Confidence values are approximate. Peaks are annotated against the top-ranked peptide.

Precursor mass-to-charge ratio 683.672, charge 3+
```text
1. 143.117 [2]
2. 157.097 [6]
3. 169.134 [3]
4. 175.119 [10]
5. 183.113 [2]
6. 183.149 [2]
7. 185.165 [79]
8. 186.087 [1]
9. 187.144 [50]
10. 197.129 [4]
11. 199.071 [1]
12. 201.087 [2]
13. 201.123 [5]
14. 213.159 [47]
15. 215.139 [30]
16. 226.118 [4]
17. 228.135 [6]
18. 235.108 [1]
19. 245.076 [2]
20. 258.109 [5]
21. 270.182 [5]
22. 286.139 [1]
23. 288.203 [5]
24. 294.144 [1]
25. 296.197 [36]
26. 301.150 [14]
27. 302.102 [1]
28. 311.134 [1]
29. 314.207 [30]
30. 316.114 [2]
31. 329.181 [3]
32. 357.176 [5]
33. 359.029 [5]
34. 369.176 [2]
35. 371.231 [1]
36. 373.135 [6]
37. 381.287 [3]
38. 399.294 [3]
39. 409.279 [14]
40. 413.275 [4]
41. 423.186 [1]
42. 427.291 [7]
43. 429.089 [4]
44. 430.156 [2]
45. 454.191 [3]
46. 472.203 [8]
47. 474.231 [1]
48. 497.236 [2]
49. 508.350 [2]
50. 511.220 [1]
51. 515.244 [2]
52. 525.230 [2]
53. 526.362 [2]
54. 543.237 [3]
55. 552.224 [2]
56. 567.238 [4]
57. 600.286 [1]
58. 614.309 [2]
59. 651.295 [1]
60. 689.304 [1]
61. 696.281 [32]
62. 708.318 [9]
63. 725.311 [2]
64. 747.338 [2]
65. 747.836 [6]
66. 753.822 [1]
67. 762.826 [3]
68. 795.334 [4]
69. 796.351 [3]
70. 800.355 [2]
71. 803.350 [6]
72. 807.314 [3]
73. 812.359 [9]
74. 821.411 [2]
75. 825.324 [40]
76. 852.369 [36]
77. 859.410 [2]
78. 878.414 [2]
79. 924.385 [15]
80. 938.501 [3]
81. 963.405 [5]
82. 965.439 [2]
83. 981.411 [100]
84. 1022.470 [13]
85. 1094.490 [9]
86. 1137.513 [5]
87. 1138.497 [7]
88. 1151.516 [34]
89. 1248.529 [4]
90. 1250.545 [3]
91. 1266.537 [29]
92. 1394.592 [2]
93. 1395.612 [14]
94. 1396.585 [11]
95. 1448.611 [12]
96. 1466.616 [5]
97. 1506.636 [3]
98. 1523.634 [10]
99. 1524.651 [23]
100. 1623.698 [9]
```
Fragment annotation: 175.119 y1, 288.203 y2, 696.281 y3, 825.324 y4, 924.385 y5, 981.411 y6, 1094.490 y7, 1151.516 y8, 1266.537 y9, 1395.612 y10, 1466.616 y11, 1523.634 y12, 213.159 b2, 314.207 b3, 427.291 b4, 526.362 b5, 807.314 y4-H2O, 454.191 y5-NH3²⁺, 963.405 y6-H2O, 1248.529 y9-H2O, 689.304 y10-H2O²⁺, 1448.611 y11-H2O, 725.311 y11-NH3²⁺, 1506.636 y12-NH3, 753.822 y12-NH3²⁺, 803.350 y13-NH3²⁺, 859.410 y14-H2O²⁺, 296.197 b3-H2O, 409.279 b4-H2O, 508.350 b5-H2O, 185.165 a2, 399.294 a4, 157.097 internal-VG, 183.113 internal-VT-H2O, 187.144 internal-TI-CO, 197.129 internal-TI-H2O, 201.087 internal-AE, 201.123 internal-VT, 215.139 internal-TI, 228.135 internal-VGA, 245.076 internal-ED, 258.109 internal-GAE, 270.182 internal-IVG, 286.139 internal-DGL, 316.114 internal-AED, 357.176 internal-VGAE, 371.231 internal-TIVG, 373.135 internal-GAED, 413.275 internal-VTIV
Hits:
- IVTIVGAEDGLGVEC(+305.07)LR: fairly high
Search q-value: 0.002
Protein: Biotin carboxylase (SMACR_09567, A0A8S8ZG96)
Order not fixed by the main ion series: I1-V2

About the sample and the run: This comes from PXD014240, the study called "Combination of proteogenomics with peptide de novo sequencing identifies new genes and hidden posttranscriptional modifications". The sample was prepared from Sordaria macrospora. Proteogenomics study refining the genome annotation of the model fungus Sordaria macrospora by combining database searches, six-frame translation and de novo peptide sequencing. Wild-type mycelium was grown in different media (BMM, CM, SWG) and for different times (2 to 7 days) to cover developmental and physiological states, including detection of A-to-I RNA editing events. Enzymatic digestion was performed using trypsin.